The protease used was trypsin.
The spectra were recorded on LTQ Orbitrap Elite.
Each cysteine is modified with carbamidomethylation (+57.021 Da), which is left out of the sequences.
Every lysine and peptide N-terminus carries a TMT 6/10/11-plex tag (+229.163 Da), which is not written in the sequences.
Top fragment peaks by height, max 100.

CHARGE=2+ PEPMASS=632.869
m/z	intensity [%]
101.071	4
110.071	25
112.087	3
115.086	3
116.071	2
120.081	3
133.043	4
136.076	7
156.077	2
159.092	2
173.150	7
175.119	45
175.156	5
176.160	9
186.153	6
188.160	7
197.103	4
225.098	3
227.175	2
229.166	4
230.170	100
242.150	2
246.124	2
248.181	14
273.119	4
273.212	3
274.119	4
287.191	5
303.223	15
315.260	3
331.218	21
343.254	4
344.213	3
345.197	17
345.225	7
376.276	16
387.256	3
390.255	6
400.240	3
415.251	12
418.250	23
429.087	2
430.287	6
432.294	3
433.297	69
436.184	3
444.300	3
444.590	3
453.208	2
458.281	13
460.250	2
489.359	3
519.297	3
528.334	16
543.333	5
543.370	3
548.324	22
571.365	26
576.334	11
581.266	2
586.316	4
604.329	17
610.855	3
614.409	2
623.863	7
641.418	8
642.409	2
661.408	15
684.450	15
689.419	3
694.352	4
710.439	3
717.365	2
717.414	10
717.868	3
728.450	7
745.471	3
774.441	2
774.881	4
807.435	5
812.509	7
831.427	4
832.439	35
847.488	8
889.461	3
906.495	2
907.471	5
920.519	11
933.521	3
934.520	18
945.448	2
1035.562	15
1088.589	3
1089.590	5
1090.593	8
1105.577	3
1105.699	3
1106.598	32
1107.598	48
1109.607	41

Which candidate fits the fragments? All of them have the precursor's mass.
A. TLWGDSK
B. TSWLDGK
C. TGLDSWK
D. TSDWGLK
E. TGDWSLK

Choice B (TSWLDGK). Count of matched b and y ions: 5 for A, 12 for B, 4 for C, 7 for D and 5 for E.

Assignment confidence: 99%
Fragment assignments: immonium W at 159.092, tag ion at 230.170, a1 at 303.223, b1 at 331.218, y1 at 376.276, a2 at 390.255, b2-18 at 400.240, b2 at 418.250, y2 at 433.297, y3 at 548.324, a3 at 576.334, b3-18 at 586.316, b3 at 604.329, precursor-18^2+ at 623.863, y4 at 661.408, a4 at 689.419, b4 at 717.414, b5 at 832.439, y5 at 847.488, b6 at 889.461, y6 at 934.520